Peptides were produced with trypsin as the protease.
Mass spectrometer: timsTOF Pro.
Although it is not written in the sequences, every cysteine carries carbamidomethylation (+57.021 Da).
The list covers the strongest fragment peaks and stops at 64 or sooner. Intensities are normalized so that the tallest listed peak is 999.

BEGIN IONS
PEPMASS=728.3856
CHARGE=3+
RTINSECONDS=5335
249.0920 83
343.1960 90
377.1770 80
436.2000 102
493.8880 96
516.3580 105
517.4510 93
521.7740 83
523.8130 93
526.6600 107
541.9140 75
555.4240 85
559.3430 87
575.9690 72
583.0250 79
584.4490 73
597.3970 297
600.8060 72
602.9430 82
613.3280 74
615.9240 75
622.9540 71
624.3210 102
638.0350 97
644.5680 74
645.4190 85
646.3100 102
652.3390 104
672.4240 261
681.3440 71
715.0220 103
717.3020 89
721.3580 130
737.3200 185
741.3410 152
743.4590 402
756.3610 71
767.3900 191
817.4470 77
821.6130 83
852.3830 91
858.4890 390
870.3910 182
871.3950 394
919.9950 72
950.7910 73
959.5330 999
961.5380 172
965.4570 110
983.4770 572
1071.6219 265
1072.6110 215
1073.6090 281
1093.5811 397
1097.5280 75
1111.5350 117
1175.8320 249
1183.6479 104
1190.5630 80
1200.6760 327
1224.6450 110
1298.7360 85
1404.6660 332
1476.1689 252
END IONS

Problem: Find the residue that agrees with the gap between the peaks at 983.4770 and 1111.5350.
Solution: It works out to 128.0580, which fits glutamine (Q) (residue mass 128.0586).

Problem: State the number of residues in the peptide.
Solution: Length: 21 residues.

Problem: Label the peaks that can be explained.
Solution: y5 559.3430; y6 +L 672.4240; y7 +A 743.4590; y8 +D 858.4890; y9 +T 959.5330; y10 +L 1072.6110; y11 +Q 1200.6760; y18^2+ 919.9950; b8 741.3410; b9 +E 870.3910; b10 +I 983.4770; b11 +Q 1111.5350; b15^2+ 756.3610; y11-NH3 1183.6479; b9-H2O 852.3830; b10-H2O 965.4570; QLT internal 343.1960; y10 iso1 1073.6090

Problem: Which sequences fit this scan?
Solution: DTKPGAGNEIQLTDALDALIK (99%)

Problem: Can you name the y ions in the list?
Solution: y5, y6, y7, y8, y9, y10, y11 and y18.